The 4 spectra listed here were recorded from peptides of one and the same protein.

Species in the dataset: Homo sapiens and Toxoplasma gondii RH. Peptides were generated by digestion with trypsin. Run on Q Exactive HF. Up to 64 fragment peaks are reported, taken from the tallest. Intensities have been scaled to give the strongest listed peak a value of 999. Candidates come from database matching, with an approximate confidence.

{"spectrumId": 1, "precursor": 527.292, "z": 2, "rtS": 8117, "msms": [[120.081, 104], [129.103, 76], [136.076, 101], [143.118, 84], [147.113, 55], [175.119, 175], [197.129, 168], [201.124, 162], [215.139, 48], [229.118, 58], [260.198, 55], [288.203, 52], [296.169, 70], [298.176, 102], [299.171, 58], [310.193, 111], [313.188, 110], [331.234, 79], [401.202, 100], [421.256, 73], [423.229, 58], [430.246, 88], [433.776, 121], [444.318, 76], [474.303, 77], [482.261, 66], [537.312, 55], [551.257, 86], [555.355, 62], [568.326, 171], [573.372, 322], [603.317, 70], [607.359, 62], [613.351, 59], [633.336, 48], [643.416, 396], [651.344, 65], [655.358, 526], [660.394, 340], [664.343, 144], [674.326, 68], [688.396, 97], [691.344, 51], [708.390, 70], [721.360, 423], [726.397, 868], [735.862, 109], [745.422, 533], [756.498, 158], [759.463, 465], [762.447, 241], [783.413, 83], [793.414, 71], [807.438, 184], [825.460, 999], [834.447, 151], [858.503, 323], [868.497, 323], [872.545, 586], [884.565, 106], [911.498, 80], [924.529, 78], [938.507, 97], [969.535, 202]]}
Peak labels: 825.46 is y7; 726.40 is y6; 655.36 is y5; 175.12 is y1; 568.33 is y4; 201.12 is a2; 120.08 is immonium F; 924.53 is y8; 421.26 is y3; 708.39 is y6-H2O; 229.12 is b2
Leading candidate: EVVASFFVR
Probability correct: 0.99
Further peaks fit a co-eluting peptide: GIQIAQLALK, 2+, precursor 527.84. Ions: 147.11 is y1; 260.20 is y2; 299.17 is b3; 331.23 is y3; 444.32 is y4; 643.42 is y6; 756.50 is y7; 884.57 is y8

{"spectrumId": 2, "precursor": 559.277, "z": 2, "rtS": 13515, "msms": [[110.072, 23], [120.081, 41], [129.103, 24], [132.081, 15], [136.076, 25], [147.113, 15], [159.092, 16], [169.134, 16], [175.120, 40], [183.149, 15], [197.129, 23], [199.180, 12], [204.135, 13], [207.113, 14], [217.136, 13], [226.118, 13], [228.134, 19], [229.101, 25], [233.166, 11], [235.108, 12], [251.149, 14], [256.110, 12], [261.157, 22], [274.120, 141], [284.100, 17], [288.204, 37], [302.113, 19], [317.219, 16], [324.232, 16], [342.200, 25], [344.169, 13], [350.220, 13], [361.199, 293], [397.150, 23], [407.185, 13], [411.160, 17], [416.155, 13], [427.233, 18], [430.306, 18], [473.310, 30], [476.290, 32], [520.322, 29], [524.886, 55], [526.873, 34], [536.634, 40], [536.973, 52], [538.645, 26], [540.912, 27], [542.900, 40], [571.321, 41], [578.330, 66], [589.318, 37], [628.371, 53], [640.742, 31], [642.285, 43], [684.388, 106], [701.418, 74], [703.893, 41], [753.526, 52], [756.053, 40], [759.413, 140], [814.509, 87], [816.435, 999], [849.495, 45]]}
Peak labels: 816.44 is y7; 361.20 is y2; 274.12 is a2; 759.41 is y6; 684.39 is y5-H2O; 175.12 is y1; 589.32 is y4; 342.20 is internal LLD; 228.13 is internal GGL; 302.11 is b2; 284.10 is b2-H2O; 159.09 is immonium W; 344.17 is y2-NH3; 416.16 is b4
Leading candidate: DWGGLLDWR
Probability correct: 0.99

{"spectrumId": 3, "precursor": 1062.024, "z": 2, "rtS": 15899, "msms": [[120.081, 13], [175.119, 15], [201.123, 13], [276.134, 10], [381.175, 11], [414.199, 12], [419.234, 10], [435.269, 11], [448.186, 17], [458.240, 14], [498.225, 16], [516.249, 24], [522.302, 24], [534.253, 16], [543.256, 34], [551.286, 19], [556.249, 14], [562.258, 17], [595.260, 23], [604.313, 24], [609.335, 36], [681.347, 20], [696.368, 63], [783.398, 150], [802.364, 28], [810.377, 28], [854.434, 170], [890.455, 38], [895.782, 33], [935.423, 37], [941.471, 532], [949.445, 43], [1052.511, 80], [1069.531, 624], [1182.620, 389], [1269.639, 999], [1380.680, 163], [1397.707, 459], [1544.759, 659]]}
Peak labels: 1269.64 is y12; 1544.76 is y14; 1069.53 is y10; 941.47 is y9; 1397.71 is y13; 1182.62 is y11; 854.43 is y8; 1380.68 is y13-NH3; 783.40 is y7; 1052.51 is y10-NH3; 696.37 is y6; 609.34 is y5; 522.30 is y4; 175.12 is y1; 201.12 is b2; 120.08 is immonium F; 414.20 is b5-H2O; 435.27 is y3; 276.13 is internal FQ
Leading candidate: LSGSSFFQSLQSASSSSLFR
Probability correct: 0.99

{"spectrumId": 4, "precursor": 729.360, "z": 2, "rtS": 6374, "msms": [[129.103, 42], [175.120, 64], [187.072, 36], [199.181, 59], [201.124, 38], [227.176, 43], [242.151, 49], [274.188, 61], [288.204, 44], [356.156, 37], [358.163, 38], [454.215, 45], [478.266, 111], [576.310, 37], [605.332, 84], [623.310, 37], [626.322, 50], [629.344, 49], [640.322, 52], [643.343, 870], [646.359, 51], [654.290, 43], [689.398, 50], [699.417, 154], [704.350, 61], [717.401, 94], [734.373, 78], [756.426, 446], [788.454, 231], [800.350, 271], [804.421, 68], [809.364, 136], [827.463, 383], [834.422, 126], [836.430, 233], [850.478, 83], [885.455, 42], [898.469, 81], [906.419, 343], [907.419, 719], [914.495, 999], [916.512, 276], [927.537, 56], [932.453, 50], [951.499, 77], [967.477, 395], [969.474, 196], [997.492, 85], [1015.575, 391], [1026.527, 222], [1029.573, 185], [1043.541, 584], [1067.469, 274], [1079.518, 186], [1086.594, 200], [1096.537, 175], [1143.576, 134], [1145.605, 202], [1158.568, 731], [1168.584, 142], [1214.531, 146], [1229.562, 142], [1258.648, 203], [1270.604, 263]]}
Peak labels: 914.50 is y8; 643.34 is y5; 1158.57 is y10; 1043.54 is y9; 756.43 is y6; 827.46 is y7; 175.12 is y1; 626.32 is y5-NH3; 288.20 is y2; 358.16 is internal ELD; 187.07 is b2
Leading candidate: GELDESALPEELR
Probability correct: 0.99

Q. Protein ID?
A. Eukaryotic translation initiation factor 2A (BN1205_044975, V4ZLR9, Toxoplasma gondii).